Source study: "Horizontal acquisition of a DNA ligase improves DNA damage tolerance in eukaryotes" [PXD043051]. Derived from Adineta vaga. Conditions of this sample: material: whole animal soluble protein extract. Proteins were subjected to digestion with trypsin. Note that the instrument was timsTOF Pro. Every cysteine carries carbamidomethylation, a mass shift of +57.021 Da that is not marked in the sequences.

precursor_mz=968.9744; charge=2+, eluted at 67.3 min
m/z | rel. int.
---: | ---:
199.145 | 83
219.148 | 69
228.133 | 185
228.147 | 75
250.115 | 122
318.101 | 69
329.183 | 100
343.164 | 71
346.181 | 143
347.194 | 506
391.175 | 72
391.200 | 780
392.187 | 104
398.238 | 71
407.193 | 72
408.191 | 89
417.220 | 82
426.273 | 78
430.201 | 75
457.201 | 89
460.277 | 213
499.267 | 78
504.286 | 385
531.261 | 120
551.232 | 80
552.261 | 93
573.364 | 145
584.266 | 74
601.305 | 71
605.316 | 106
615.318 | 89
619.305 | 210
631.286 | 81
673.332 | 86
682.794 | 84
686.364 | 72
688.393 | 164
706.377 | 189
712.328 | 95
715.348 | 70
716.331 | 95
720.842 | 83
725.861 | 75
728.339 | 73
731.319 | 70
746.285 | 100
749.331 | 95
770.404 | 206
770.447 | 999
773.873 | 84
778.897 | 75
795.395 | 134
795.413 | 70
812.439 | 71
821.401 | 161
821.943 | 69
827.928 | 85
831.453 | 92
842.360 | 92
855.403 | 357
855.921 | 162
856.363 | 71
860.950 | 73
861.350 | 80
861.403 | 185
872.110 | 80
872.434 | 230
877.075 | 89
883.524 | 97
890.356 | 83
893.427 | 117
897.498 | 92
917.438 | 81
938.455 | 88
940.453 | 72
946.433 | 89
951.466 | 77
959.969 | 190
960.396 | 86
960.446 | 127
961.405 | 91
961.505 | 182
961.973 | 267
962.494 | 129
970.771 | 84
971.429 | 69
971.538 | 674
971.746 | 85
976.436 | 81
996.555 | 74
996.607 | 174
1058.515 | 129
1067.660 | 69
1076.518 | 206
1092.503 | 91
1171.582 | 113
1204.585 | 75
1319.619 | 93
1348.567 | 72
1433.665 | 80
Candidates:
1) INYIDNQDCIDLIEAK - near certain, 99%
Chemical formula: C83H133N21O30S
Calculated mass: 1935.9248 Da
Precursor mass error: +4.9 ppm
Explained intensity: 35%
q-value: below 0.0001
Measured neutral mass: 1935.934 Da
Annotated peaks: 347.194 is y3, 460.277 is y4, 573.364 is y5, 688.393 is y6, 961.505 is y8, 1076.518 is y9, 1204.585 is y10, 1433.665 is y12, 773.873 is y13^2+, 855.403 is y14^2+, 228.133 is b2, 391.200 is b3, 504.286 is b4, 619.305 is b5, 861.403 is b7, 976.436 is b8, 329.183 is y3-18, 1058.515 is y9-18, 601.305 is b5-18, 715.348 is b6-18, 716.331 is b6-17, 959.969 is precursor-18^2+, 960.446 is precursor-17^2+, 343.164 is int(IDN)